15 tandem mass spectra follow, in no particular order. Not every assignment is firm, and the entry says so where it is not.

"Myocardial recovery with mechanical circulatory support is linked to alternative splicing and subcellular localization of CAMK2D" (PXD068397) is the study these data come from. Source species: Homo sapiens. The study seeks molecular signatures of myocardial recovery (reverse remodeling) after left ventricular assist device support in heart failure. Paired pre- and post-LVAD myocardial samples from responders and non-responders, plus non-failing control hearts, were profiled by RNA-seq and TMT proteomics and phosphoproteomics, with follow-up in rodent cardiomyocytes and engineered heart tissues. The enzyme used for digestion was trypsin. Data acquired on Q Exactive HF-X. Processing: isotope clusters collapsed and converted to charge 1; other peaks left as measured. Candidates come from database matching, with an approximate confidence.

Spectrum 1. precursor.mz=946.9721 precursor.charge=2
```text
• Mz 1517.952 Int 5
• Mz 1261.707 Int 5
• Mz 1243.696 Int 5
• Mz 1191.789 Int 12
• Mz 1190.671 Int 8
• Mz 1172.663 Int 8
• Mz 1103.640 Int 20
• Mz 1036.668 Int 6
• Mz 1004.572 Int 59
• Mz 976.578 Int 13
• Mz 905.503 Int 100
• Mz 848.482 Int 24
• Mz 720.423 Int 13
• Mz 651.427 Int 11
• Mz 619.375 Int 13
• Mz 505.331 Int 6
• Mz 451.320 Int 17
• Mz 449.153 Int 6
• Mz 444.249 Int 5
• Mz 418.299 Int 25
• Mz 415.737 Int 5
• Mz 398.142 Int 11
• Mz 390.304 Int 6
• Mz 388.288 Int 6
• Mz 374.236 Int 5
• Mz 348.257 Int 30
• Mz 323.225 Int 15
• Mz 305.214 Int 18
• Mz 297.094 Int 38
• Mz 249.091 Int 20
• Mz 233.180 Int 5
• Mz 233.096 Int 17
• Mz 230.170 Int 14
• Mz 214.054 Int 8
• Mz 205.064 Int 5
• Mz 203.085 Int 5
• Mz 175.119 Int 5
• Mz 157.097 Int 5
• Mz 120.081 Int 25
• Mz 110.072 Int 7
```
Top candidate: (+304.21)-LSNTQGVVSAFSTM(+15.99)M
ID confidence: favoured
Could also be: (+304.21)-LSNTQGVVSAFSTMM(+15.99), outside chance
Annotated peaks, assuming the first:
- y2, 297.094
- y3, 398.142
- b1, 418.299
- b2, 505.331
- b3, 619.375
- b4, 720.423
- b5, 848.482
- b6, 905.503
- b7, 1004.572
- b8, 1103.640
- b9, 1190.671
- b10, 1261.707
- y2-CH4SO, 233.096
- b9-H2O, 1172.663
- b10-H2O, 1243.696
- a1, 390.304
- a7, 976.578
- int(GV), 157.097
- int(TM(+15.99)), 249.091
- Imm-F, 120.081
- cleaved tag, 305.214

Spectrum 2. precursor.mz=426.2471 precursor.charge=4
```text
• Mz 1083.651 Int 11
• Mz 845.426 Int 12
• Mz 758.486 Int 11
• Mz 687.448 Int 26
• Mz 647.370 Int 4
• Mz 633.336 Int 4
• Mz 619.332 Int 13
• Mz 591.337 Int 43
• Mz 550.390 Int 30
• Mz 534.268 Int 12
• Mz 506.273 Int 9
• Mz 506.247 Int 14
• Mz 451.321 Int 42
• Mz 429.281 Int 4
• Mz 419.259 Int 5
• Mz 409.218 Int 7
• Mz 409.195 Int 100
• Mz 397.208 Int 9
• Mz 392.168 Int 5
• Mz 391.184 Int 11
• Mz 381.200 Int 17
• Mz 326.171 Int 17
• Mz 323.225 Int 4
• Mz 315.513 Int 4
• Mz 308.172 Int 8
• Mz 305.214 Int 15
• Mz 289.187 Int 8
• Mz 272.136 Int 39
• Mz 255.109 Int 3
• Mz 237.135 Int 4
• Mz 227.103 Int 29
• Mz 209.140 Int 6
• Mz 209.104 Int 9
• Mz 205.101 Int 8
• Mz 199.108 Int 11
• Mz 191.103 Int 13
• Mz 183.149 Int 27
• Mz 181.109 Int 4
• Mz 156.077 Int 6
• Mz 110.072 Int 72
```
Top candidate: RDHPLPEVAHVK(+304.21)
ID confidence: secure
Annotated peaks:
- y1, 451.321
- y2, 550.390
- y3, 687.448
- y4, 758.486
- y5 2+, 429.281
- y7, 1083.651
- b2, 272.136
- b3, 409.195
- b3 2+, 205.101
- b4, 506.247
- b5, 619.332
- b7, 845.426
- b2-NH3, 255.109
- b3-H2O, 391.184
- b3-NH3, 392.168
- a3, 381.200
- a5, 591.337
- int(AH-CO), 181.109
- int(PE-CO), 199.108
- int(AH), 209.104
- int(HV-CO), 209.140
- int(PE), 227.103
- int(HV), 237.135
- int(VAH), 308.172
- int(PEV), 326.171
- int(PEVA), 397.208
- int(PEVAH), 534.268
- int(PEVAHV), 633.336
- Imm-H, 110.072
- cleaved tag, 305.214

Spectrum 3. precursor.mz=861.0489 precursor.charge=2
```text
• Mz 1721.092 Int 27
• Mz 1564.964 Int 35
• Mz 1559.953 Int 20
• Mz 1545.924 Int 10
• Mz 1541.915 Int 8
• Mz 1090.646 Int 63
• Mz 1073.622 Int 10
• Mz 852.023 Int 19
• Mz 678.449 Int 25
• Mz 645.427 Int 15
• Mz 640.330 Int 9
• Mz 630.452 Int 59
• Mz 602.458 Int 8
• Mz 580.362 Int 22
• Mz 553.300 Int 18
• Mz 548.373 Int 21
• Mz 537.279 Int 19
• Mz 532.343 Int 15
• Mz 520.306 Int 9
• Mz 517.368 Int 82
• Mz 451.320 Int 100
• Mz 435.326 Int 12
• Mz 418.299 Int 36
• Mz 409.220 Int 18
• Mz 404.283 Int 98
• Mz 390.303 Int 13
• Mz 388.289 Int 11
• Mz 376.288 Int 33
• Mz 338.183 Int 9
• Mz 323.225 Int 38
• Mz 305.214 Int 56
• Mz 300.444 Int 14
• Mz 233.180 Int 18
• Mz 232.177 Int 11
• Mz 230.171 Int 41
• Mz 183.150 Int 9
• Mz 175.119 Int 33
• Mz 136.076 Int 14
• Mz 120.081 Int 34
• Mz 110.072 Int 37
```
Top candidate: (+304.21)-VILPSIDNIK(+304.21) selected as M+1
ID confidence: secure
Annotated peaks:
- y1, 451.320
- y3, 678.449
- y7, 1090.646
- b1, 404.283
- b2, 517.368
- b3, 630.452
- y7-NH3, 1073.622
- a1, 376.288
- a3, 602.458
- int(PSIDNI), 640.330
- cleaved tag, 305.214

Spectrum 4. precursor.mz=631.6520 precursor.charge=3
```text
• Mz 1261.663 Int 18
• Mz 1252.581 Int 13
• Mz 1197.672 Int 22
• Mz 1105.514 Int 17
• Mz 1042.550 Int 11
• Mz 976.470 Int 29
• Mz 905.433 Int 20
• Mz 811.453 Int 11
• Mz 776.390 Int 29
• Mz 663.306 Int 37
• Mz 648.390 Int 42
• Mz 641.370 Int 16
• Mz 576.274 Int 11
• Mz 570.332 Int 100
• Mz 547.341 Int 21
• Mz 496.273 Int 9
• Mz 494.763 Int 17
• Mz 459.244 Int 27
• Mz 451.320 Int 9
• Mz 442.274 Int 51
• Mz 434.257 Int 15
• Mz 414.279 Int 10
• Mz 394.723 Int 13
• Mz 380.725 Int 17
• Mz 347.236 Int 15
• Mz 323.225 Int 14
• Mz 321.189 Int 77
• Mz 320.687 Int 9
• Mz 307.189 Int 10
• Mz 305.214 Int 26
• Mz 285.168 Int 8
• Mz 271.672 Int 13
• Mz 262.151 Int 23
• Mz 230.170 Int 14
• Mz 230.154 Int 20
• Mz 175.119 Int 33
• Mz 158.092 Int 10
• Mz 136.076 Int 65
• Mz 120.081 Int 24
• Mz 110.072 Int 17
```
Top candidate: (+304.21)-HQAFEAELSANQ(+0.98)SR
ID confidence: favoured
Could also be: (+304.21)-HQAFEAELSAN(+0.98)QSR, outside chance
Annotated peaks, assuming the first:
- y1, 175.119
- y2, 262.151
- y5, 576.274
- y6, 663.306
- y7, 776.390
- y8, 905.433
- y9, 976.470
- y10, 1105.514
- y11, 1252.581
- b1, 442.274
- b2, 570.332
- b3, 641.370
- b3 2+, 321.189
- b4 2+, 394.723
- b5 2+, 459.244
- b6 2+, 494.763
- y1-NH3, 158.092
- a1, 414.279
- Imm-H, 110.072
- Imm-F, 120.081
- cleaved tag, 305.214

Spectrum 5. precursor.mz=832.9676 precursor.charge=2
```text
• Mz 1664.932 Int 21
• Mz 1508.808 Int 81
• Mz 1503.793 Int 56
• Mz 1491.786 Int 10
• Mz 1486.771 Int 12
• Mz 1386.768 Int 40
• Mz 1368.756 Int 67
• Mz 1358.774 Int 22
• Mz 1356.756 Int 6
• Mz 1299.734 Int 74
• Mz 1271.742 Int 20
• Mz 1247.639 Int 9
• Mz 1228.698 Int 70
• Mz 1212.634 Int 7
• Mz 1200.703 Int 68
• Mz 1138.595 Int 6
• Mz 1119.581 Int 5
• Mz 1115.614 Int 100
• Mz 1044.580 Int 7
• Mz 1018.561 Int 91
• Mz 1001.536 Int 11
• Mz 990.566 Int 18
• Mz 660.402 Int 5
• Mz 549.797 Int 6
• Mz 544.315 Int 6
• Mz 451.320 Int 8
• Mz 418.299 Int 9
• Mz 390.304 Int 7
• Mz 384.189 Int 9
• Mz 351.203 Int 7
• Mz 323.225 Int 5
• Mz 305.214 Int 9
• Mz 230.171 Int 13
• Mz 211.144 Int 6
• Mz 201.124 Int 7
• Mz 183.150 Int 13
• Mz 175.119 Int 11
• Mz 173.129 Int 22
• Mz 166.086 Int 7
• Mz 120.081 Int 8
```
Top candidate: (+304.21)-IQNVVTSFAPQ(+0.98)R
ID confidence: uncertain
Annotated peaks:
- y1, 175.119
- y10, 1119.581
- y11, 1247.639
- b1, 418.299
- b3, 660.402
- y3-NH3, 384.189
- a1, 390.304
- precursor, 1664.932
- Imm-F, 120.081
- cleaved tag, 305.214

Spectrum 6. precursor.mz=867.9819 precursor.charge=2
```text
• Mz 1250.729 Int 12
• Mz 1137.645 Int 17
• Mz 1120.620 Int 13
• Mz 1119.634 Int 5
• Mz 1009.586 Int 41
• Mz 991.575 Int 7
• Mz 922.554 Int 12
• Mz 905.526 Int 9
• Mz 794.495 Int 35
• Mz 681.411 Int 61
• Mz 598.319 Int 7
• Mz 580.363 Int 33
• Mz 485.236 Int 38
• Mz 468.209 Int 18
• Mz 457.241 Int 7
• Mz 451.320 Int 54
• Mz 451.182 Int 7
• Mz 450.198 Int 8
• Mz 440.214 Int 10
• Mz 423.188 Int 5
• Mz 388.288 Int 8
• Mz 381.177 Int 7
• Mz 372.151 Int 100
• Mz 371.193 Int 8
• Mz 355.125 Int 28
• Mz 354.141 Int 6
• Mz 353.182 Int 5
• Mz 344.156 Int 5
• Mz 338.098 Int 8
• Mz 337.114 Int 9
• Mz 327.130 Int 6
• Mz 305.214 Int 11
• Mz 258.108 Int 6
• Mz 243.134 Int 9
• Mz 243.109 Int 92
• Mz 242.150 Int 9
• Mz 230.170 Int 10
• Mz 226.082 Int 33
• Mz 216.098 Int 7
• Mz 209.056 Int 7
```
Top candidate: NQELLQSQLTEK(+304.21)
ID confidence: secure
Annotated peaks:
- y1, 451.320
- y2, 580.363
- y3, 681.411
- y4, 794.495
- y5, 922.554
- y6, 1009.586
- y7, 1137.645
- y8, 1250.729
- b2, 243.109
- b3, 372.151
- b4, 485.236
- b5, 598.319
- y5-NH3, 905.526
- y6-H2O, 991.575
- y7-H2O, 1119.634
- y7-NH3, 1120.620
- b2-NH3, 226.082
- b3-H2O, 354.141
- b3-NH3, 355.125
- b4-NH3, 468.209
- a3, 344.156
- a4, 457.241
- int(QS), 216.098
- int(LQ), 242.150
- int(EL), 243.134
- int(QE), 258.108
- int(QEL-H2O), 353.182
- int(QEL), 371.193
- cleaved tag, 305.214

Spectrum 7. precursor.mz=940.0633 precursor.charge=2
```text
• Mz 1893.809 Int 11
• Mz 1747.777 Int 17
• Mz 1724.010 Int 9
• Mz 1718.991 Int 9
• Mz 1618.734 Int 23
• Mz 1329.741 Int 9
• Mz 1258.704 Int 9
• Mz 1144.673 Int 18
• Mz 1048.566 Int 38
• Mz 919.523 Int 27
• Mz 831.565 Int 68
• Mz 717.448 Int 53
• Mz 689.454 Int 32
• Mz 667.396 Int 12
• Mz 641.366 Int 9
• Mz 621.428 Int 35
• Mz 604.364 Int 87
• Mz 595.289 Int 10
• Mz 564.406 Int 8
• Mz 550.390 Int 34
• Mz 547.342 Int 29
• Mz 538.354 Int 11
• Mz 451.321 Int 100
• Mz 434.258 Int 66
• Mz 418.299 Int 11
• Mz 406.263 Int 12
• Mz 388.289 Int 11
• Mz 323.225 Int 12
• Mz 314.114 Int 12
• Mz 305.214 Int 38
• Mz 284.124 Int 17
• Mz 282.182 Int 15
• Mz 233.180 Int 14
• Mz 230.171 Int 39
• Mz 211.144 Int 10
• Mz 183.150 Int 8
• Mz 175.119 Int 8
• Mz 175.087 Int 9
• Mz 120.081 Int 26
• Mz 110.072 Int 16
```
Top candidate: (+304.21)-ELGIW(+15.99)EPLAVK(+304.21)
ID confidence: probable
Annotated peaks:
- y1, 451.321
- y2, 550.390
- y3, 621.428
- y5, 831.565
- b1, 434.258
- b2, 547.342
- b3, 604.364
- b4, 717.448
- b5, 919.523
- b6, 1048.566
- b8, 1258.704
- b9, 1329.741
- y7-H2O, 1144.673
- a1, 406.263
- a4, 689.454
- int(PL-CO), 183.150
- int(PL), 211.144
- int(PLA), 282.182
- cleaved tag, 305.214

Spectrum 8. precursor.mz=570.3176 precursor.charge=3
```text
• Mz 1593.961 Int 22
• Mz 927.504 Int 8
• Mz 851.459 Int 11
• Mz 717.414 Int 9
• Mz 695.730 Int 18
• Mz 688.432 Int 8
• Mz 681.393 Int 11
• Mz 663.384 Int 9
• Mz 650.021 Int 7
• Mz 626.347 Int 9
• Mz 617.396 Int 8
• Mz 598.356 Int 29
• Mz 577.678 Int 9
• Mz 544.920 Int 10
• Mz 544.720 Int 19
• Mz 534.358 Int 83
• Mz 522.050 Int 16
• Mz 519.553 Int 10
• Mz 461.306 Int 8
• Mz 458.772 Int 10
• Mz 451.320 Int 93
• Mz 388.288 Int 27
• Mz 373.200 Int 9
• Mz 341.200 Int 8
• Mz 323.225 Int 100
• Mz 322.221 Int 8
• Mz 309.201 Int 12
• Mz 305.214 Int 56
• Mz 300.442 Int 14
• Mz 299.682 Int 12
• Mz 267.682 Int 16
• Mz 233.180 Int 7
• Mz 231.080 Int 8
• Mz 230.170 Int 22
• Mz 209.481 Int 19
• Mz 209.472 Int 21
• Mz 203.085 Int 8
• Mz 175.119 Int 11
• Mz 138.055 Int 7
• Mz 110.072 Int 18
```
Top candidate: (+304.21)-VGRASDYGM(+15.99)K(+304.21) selected as M+1
ID confidence: secure
Annotated peaks:
- y1, 451.320
- y2, 598.356
- y2 2+, 299.682
- b2, 461.306
- y2-CH4SO, 534.358
- y2-CH4SO 2+, 267.682
- cleaved tag, 305.214

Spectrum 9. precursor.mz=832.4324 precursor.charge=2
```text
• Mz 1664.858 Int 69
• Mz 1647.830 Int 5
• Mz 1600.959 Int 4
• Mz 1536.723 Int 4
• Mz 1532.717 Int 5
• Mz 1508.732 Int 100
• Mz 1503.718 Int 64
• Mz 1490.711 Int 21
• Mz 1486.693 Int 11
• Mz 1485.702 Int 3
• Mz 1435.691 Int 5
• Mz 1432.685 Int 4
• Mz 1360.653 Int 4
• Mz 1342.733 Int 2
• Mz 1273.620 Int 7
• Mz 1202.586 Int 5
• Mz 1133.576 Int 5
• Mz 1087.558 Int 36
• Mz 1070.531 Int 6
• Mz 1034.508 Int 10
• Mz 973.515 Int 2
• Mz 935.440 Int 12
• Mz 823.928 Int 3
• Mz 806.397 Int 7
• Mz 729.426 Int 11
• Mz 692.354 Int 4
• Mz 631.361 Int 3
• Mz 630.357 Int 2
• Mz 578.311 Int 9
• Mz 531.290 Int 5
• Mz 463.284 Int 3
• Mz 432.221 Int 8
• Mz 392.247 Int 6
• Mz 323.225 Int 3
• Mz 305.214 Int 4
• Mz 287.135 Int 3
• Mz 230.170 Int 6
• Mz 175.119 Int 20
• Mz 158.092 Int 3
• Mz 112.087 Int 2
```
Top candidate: (+304.21)-SADNNEVVVGAER
ID confidence: secure
Annotated peaks:
- y1, 175.119
- y4, 432.221
- y5, 531.290
- y6, 630.357
- y7, 729.426
- b1, 392.247
- b2, 463.284
- b3, 578.311
- b4, 692.354
- b5, 806.397
- b6, 935.440
- b7, 1034.508
- b8, 1133.576
- y1-NH3, 158.092
- y2-NH3, 287.135
- Imm-R-NH3, 112.087
- cleaved tag, 305.214

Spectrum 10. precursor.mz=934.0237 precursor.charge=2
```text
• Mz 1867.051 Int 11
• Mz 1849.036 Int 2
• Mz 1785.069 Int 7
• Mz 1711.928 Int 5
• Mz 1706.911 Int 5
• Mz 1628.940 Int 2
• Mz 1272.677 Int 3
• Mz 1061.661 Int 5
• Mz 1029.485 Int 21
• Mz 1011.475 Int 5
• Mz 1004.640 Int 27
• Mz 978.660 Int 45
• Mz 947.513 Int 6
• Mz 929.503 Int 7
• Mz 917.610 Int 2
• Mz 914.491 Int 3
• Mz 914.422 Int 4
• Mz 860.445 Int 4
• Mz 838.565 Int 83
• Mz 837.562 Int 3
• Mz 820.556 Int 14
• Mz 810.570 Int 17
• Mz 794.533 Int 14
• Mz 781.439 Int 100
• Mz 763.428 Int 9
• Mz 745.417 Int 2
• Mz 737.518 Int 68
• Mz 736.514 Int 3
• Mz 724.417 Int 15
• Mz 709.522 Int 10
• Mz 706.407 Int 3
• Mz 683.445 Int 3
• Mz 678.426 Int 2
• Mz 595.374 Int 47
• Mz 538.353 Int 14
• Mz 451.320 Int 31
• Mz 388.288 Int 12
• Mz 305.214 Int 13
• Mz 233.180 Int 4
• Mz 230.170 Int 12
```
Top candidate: (+304.21)-K(+304.21)TPC(+47.98)GEGSK(+304.21)
ID confidence: probable
Annotated peaks:
- y1, 451.320
- y2, 538.353
- y3, 595.374
- y4, 724.417
- y5, 781.439
- y7, 1029.485
- b1, 737.518
- b2, 838.565
- b6, 1272.677
- y4-H2O, 706.407
- y5-H2O, 763.428
- y6-H2O, 914.422
- y7-H2O, 1011.475
- b2-H2O, 820.556
- b3-H2O, 917.610
- a1, 709.522
- a2, 810.570
- precursor, 1867.051
- cleaved tag, 305.214

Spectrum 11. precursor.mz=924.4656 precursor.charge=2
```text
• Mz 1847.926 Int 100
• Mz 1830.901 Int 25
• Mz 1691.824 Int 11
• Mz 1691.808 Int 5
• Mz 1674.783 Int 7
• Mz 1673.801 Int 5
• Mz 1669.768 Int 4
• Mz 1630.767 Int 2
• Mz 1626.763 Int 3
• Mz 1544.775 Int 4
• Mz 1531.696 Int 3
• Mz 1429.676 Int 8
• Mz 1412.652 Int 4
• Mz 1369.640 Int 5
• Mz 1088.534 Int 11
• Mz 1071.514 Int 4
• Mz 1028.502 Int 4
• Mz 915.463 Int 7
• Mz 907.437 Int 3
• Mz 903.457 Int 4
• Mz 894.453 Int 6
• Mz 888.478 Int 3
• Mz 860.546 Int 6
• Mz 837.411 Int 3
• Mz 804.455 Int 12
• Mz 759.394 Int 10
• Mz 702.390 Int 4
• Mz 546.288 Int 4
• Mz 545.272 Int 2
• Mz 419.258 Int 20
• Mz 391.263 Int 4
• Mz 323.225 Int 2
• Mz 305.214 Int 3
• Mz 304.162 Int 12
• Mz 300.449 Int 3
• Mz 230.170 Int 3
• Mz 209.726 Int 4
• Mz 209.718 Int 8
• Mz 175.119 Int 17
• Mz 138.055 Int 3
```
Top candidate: (+304.21)-NPQDEQERIEER selected as M+1
ID confidence: secure
Annotated peaks:
- y1, 175.119
- y2, 304.162
- y4, 546.288
- y5, 702.390
- y8, 1088.534
- b1, 419.258
- b4, 759.394
- y8-NH3, 1071.514
- a1, 391.263
- cleaved tag, 305.214

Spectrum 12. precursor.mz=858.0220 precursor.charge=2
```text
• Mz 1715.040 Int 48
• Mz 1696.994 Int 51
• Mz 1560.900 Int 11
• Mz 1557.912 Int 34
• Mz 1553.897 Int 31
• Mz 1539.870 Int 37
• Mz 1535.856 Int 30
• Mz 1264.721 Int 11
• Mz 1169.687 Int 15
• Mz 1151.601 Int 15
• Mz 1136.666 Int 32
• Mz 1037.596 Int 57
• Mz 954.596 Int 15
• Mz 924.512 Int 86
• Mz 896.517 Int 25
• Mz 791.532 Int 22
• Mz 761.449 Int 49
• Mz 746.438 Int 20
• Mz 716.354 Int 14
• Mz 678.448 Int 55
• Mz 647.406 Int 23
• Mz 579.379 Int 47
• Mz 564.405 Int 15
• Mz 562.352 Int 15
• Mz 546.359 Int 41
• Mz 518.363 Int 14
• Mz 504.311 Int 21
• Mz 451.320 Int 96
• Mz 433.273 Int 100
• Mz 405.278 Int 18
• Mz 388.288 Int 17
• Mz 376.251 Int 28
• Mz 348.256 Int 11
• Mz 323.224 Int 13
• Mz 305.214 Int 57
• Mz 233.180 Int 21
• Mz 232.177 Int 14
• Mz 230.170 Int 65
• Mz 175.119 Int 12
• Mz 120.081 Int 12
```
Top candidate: (+304.21)-QITNYIVQK(+304.21)
ID confidence: secure
Annotated peaks:
- y1, 451.320
- y2, 579.379
- y3, 678.448
- y4, 791.532
- y5, 954.596
- y7, 1169.687
- b1, 433.273
- b2, 546.359
- b3, 647.406
- b4, 761.449
- b5, 924.512
- b6, 1037.596
- b7, 1136.666
- b8, 1264.721
- y2-NH3, 562.352
- a1, 405.278
- a2, 518.363
- a5, 896.517
- precursor, 1715.040
- cleaved tag, 305.214

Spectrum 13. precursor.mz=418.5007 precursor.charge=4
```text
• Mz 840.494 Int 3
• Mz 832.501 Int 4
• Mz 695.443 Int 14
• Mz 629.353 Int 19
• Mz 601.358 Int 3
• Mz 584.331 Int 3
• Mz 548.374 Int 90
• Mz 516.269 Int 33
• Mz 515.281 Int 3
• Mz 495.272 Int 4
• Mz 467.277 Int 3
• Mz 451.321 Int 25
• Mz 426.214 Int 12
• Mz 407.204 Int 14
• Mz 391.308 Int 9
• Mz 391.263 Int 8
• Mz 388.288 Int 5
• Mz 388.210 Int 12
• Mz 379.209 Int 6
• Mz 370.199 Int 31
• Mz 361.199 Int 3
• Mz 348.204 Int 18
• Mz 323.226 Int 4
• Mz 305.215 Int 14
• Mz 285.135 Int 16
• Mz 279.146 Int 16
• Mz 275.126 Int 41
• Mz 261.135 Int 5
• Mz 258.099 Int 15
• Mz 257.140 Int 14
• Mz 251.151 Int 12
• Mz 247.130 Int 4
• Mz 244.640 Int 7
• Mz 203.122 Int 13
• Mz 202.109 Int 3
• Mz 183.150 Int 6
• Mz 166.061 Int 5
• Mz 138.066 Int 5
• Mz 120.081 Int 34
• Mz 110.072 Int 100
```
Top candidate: HHLQIPIHFPK(+304.21)
ID confidence: secure
Annotated peaks:
- y1, 451.321
- y2, 548.374
- y3, 695.443
- y4, 832.501
- b2, 275.126
- b2 2+, 138.066
- b3, 388.210
- b4, 516.269
- b5, 629.353
- b3-H2O, 370.199
- a2, 247.130
- a5, 601.358
- int(HL), 251.151
- int(HF-CO), 257.140
- int(HF), 285.135
- int(PIH), 348.204
- int(HLQ), 379.209
- int(PIHF), 495.272
- Imm-H, 110.072
- Imm-F, 120.081
- cleaved tag, 305.215

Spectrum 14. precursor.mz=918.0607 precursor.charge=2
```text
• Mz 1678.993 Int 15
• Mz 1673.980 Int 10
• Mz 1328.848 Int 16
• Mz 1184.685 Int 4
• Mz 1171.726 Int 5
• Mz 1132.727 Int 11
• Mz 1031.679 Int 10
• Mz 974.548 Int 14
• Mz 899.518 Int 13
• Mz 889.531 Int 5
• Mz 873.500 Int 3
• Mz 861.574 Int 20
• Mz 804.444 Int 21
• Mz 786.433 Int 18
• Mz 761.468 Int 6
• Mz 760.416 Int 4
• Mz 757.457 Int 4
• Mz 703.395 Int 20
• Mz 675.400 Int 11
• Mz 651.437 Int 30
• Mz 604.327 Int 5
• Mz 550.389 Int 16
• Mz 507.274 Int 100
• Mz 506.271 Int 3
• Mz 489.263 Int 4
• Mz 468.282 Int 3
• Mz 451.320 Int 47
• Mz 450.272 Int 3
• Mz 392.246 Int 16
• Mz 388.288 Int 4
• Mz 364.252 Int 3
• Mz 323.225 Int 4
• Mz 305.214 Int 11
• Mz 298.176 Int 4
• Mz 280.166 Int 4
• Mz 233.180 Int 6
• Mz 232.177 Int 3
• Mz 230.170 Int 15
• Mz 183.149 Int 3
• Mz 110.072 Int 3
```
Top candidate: (+304.21)-SDPVTIGPITVK(+304.21)
ID confidence: secure
Annotated peaks:
- y1, 451.320
- y2, 550.389
- y3, 651.437
- y5, 861.574
- y7, 1031.679
- y8, 1132.727
- y10, 1328.848
- b1, 392.246
- b2, 507.274
- b3, 604.327
- b4, 703.395
- b5, 804.444
- b7, 974.548
- b9, 1184.685
- b2-H2O, 489.263
- b5-H2O, 786.433
- b6-H2O, 899.518
- a1, 364.252
- a4, 675.400
- int(PVT-H2O), 280.166
- int(PVT), 298.176
- int(PVTIG), 468.282
- cleaved tag, 305.214

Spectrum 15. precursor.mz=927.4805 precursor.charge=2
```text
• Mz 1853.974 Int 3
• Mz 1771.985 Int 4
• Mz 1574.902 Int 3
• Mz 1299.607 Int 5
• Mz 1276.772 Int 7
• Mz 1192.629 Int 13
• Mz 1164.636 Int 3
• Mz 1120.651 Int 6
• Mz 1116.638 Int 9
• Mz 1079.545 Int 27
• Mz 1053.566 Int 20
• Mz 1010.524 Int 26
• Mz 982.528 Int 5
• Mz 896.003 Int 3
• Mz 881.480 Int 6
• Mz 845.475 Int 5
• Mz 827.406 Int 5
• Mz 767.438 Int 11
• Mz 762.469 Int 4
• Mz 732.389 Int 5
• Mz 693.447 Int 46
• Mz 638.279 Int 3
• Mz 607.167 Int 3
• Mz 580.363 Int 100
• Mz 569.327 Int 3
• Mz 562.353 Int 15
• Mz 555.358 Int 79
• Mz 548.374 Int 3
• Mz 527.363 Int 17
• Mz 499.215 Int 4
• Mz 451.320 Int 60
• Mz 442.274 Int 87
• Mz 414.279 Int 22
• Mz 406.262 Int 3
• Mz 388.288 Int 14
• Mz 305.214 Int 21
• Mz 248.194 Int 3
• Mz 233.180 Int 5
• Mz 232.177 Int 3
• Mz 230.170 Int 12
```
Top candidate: (+304.21)-HLPDNEC(+47.98)IEK(+304.21)
ID confidence: probable
Annotated peaks:
- y1, 451.320
- y2, 580.363
- y3, 693.447
- y8, 1299.607
- b1, 442.274
- b2, 555.358
- b4, 767.438
- b5, 881.480
- b6, 1010.524
- y2-H2O, 562.353
- a1, 414.279
- a2, 527.363
- a6, 982.528
- int(PDNEC(+47.98)), 607.167
- cleaved tag, 305.214